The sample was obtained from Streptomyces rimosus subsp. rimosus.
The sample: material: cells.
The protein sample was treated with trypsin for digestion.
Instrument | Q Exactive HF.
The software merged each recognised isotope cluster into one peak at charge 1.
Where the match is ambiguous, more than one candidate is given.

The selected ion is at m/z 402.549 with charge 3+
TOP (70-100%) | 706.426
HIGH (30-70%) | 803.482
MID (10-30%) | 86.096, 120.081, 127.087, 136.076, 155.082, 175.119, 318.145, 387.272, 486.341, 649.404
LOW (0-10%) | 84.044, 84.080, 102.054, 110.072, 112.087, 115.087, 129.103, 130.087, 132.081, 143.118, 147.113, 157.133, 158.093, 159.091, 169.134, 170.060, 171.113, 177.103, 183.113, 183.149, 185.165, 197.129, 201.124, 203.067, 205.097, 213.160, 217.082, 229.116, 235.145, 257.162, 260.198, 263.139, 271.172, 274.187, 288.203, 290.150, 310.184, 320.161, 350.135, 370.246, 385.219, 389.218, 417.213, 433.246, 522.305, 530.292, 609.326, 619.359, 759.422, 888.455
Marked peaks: y1 +K = 147.113, y7 = 759.422, y8 +E = 888.455, b2 +LG = 171.113, y1-H2O = 129.103, y1-NH3 = 130.087, a2 = 143.118, Imm-E-H2O = 84.044, Imm-K-NH3 = 84.080, Imm-L/I = 86.096, Imm-E = 102.054, Imm-H = 110.072, Imm-F = 120.081
Matches:
  LGFEASHLGFK, probability 90%
Chemical formula: C57H84N14O15 | Share of listed intensity explained: 13% | Bond coverage: 4 of 10 | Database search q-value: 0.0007 | From protein: Aminoalkylphosphonic acid N-acetyltransferase (SRIMR7_19475, A0ABY3Z1Z8) | Residues: 137-147 | Residues the ladder does not order: L1-G2, A5-F10